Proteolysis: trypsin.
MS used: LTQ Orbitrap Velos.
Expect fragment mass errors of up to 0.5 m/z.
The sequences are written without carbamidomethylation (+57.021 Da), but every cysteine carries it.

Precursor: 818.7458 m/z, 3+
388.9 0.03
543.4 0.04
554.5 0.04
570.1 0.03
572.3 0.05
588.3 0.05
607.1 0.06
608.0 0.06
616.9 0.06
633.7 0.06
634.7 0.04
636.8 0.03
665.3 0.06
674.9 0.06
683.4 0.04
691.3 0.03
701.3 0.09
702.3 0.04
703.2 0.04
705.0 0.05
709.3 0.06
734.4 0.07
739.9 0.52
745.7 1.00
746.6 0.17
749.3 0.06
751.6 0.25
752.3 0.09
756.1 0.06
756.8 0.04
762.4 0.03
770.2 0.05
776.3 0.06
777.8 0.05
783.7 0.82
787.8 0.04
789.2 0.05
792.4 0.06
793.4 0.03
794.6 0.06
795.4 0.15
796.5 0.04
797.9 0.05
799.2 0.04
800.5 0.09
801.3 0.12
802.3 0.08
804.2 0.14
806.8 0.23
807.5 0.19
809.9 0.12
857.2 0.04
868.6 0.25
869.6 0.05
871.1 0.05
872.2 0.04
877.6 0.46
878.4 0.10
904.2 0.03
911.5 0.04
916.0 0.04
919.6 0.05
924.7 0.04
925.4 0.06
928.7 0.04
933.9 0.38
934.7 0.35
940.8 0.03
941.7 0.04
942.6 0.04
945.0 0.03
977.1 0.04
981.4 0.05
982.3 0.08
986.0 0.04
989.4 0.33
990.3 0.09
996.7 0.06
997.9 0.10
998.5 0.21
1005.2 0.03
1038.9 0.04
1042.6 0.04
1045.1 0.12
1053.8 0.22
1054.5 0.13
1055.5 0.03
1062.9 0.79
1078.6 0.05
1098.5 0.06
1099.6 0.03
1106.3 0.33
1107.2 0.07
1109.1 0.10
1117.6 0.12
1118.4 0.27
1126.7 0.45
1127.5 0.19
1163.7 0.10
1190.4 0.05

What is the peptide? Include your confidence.
AMQEQLENYDFTKFHSLKPK, probability 0.99

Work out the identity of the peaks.
y5 572.3
y14++ 877.6
y15++ 933.9
y16++ 997.9
y17++ 1062.9
y18++ 1126.7
y18+++ 751.6
y19+++ 795.4
b5 588.3
b6 701.3
b18++ 1106.3
y13-H2O++ 804.2
y14-H2O++ 868.6
y17-H2O++ 1053.8
y18-H2O++ 1117.6
b6 M+1 702.3

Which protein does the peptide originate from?
EH domain-containing protein 4 (EHD4, Q9H223), residues 361 to 380.

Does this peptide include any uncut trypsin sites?
The chain stayed uncut after K13, which makes 1.

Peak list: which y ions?
y5, y14, y15, y16, y17, y18 and y19.